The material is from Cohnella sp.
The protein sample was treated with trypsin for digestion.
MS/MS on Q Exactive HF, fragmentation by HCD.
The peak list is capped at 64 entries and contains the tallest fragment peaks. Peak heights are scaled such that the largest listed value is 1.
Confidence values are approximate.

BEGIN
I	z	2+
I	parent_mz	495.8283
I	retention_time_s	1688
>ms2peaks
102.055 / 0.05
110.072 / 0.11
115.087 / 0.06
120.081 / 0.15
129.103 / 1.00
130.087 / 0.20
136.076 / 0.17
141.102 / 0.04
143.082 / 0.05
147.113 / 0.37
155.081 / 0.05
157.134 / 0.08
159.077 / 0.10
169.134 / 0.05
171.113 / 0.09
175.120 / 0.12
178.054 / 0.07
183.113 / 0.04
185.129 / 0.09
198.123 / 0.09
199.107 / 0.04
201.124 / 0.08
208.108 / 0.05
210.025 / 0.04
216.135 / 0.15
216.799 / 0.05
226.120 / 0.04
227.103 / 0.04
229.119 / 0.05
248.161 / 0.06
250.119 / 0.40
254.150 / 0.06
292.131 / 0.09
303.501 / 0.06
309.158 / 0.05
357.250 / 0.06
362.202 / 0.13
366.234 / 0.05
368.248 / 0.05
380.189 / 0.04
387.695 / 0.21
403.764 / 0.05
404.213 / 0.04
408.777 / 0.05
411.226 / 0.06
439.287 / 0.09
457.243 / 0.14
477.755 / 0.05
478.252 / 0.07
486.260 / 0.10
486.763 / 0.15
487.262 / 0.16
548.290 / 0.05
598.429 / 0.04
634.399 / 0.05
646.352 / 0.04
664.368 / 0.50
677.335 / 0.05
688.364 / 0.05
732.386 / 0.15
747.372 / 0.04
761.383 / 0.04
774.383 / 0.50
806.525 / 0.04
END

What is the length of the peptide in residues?
9 amino acid residues.

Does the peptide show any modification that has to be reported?
No, none to report.

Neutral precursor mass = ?
The value is 989.642 Da, the product of (m/z − 1.00728) and 2.

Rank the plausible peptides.
LAAHKLPIK (very high, 99%)

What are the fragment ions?
110.072 immonium H; 129.103 y1-18; 130.087 y1-17; 147.113 y1; 157.134 a2; 185.129 b2; 357.250 y3; 366.234 b7^2+; 368.248 y6^2+; 403.764 y7^2+; 439.287 y8^2+; 598.429 y5; 634.399 b6; 806.525 y7

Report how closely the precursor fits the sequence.
The theoretical value, m/z 495.8266, yields a relative error of +3.5 ppm.

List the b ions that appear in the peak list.
b2, b6 and b7.